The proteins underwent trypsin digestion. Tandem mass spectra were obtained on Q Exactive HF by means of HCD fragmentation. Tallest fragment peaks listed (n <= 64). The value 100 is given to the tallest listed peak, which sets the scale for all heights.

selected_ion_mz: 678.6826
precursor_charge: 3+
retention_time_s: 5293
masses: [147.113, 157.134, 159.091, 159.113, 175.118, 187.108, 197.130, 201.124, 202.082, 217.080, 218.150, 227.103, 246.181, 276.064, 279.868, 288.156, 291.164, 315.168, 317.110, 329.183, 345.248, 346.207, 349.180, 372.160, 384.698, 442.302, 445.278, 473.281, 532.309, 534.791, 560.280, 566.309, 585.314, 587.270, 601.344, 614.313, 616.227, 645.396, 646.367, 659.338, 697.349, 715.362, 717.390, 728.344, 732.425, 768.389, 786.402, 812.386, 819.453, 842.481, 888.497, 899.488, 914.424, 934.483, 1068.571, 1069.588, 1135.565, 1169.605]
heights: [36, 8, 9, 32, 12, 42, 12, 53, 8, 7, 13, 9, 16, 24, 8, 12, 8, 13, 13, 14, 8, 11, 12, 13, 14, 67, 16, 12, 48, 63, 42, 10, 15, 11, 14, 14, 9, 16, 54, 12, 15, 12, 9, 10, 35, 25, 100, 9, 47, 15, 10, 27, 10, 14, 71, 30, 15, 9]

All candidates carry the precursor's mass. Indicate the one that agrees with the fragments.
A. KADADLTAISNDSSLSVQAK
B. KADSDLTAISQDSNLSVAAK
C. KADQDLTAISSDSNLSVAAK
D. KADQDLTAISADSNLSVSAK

A, that is, KADADLTAISNDSSLSVQAK. b and y ions with a match: 15 for A, 4 for B, 3 for C and 3 for D.

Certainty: almost certain, 99%
Peaks accounted for:
147.11  y1
218.15  y2
346.21  y3
445.28  y4
532.31  y5
645.40  y6
732.43  y7
819.45  y8
934.48  y9
1135.57  y11
315.17  b3
614.31  b6
715.36  b7
786.40  b8
899.49  b9
201.12  y2-NH3
329.18  y3-NH3
697.35  b7-H2O
349.18  b7-H2O 2+
768.39  b8-H2O
384.70  b8-H2O 2+
159.11  SV-CO internal
187.11  SV internal
202.08  SN internal
288.16  SSL internal
317.11  SND internal